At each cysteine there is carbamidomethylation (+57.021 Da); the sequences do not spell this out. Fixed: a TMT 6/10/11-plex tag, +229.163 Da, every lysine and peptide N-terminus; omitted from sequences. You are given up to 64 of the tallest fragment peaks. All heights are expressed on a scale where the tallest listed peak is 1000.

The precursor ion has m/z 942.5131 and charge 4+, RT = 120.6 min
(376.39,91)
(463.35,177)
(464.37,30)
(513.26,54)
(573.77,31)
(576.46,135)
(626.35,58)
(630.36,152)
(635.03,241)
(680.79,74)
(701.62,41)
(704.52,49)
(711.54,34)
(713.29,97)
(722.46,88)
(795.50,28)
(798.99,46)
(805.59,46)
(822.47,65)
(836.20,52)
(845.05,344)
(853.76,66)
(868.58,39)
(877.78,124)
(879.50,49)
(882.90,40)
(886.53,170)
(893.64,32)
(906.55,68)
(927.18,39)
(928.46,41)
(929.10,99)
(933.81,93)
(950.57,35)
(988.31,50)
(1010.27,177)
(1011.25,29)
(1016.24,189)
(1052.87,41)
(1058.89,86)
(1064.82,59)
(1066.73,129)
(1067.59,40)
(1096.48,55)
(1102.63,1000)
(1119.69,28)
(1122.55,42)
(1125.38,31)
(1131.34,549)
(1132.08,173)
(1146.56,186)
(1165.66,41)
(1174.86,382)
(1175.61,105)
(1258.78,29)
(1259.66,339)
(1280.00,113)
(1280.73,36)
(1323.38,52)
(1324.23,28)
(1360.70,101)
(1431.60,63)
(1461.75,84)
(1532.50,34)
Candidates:
* VIDPVTGKPCAGTTYLESPLSSETTQLSK | 99%
Formula: C157[13C]12H279N36[15N]3O54S | Monoisotopic mass: 3766.0319 Da | Precursor error: -2.3 ppm | Explained intensity: 34% | From protein: Small ribosomal subunit protein uS17m (MRPS17, Q9Y2R5) | Position in protein: 91-119 | Organism: Homo sapiens | Observed mass: 3766.023 Da
Peak identities: y1 at 376.39, y2 at 463.35, y2 isotope at 464.37, y3 at 576.46, b8++ at 635.03, y4 at 704.52, b11++ at 798.99, y5 at 805.59, b7-H2O at 893.64, y6 at 906.55, b15++ at 1010.27, b16++ at 1066.73, b17++ at 1131.34, b18++ at 1174.86, b20++ at 1280.00, b21++ at 1323.38, b23++ at 1431.60, b25++ at 1532.50

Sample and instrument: organism=Homo sapiens. The protease here was trypsin. Spectra from Orbitrap Fusion Lumos, fragmentation method CID. MS2 resolution: low (0.5 m/z tolerance).